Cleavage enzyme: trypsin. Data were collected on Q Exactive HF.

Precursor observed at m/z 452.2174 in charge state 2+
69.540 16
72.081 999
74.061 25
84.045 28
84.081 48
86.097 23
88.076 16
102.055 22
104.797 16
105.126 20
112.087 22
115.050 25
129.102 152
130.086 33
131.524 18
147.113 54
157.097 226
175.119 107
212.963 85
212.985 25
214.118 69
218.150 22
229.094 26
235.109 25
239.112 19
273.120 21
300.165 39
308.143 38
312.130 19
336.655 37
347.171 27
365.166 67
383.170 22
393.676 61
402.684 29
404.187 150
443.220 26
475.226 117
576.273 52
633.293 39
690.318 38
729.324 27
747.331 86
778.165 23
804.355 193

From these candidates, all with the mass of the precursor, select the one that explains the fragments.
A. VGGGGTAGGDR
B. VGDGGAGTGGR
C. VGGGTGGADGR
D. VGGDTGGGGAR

Answer: A (VGGGGTAGGDR). Count the b and y ions that match: 13 for A, 6 for B, 11 for C and 8 for D.

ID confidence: 0.99
Peaks accounted for: 175.119 y(1); 347.171 y(3); 404.187 y(4); 475.226 y(5); 576.273 y(6); 633.293 y(7); 690.318 y(8); 747.331 y(9); 804.355 y(10); 402.684 y(10)(2+); 157.097 b(2); 214.118 b(3); 729.324 b(10); 273.120 y(2)-NH3; 308.143 y(7)-H2O(2+); 336.655 y(8)-H2O(2+); 365.166 y(9)-H2O(2+); 393.676 y(10)-H2O(2+); 129.102 a(2); 443.220 precursor-H2O(2+); 115.050 int. GG; 229.094 int. GGGG; 72.081 Imm-V; 74.061 Imm-T; 112.087 Imm-R-NH3